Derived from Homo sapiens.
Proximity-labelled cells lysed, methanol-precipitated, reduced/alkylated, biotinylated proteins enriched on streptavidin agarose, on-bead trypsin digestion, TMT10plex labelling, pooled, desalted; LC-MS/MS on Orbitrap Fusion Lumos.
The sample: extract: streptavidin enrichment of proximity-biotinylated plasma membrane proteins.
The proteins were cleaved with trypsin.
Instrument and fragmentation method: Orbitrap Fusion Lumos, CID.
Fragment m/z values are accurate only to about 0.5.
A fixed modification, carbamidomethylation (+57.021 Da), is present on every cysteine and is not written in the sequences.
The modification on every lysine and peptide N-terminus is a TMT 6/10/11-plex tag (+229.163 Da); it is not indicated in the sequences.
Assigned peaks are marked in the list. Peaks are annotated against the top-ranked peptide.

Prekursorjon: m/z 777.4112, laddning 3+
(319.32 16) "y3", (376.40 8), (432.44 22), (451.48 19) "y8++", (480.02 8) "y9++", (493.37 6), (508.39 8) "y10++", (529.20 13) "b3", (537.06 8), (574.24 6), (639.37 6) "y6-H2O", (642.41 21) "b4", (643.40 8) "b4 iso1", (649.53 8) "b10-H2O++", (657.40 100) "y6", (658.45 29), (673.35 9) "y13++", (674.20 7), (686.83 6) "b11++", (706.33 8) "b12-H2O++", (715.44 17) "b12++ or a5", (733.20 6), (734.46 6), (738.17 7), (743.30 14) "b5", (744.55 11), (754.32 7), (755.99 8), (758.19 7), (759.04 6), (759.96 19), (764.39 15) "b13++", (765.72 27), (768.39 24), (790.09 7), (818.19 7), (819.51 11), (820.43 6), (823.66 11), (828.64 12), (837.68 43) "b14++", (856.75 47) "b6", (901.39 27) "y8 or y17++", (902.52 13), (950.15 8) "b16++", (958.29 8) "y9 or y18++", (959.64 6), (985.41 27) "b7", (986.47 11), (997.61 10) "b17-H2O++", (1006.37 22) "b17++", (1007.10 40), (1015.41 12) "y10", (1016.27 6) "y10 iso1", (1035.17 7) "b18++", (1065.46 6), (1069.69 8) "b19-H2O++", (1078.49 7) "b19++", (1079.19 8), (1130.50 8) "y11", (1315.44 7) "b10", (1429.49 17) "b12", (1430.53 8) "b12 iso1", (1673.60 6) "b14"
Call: EGIITIESQDGGPFPQLGSR, 99%
Modified residues: only the fixed ones
Formula: C99[13C]4H165N26[15N]O34
Monoisotopic mass: 2329.2117 Da
Explained intensity: 61%
Backbone bonds with an ion: 15 of 19
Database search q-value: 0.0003
Organism: Homo sapiens
Measured neutral mass: 2329.212 Da
Order not shown by the fragments: E1-I3, S8-Q9, P15-Q16